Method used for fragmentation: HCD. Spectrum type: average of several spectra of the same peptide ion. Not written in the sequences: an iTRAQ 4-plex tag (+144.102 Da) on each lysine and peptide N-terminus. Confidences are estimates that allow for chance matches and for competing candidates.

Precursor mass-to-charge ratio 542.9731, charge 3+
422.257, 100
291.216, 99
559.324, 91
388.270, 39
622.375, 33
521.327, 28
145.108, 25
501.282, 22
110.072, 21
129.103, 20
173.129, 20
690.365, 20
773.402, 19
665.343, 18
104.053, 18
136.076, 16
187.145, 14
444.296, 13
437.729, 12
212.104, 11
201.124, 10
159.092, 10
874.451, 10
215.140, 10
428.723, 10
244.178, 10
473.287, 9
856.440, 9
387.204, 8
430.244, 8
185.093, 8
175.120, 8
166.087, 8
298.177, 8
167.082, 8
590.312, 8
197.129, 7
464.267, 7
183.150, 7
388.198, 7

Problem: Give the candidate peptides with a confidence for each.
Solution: VSLDMTTLTVMK
Reliability: very strong, 99%

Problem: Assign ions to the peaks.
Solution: 104.053 (imm. M) | 145.108 (cleaved tag) | 173.129 (int SL-CO) | 187.145 (int TL-CO) | 197.129 (int TL-H2O) | 201.124 (int SL) | 215.140 (int TL) | 244.178 (b1) | 291.216 (y1) | 422.257 (y2) | 444.296 (b3) | 521.327 (y3) | 559.324 (b4) | 622.375 (y4) | 690.365 (b5) | 773.402 (b6-H2O) | 874.451 (b7-H2O)

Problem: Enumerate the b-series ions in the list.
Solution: b1, b3, b4 and b5.

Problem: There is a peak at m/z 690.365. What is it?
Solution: What appears at m/z 690.365 is b5, namely the first 5 residues (VSLDM), charge 1+.

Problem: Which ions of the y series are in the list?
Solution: y1, y2, y3 and y4.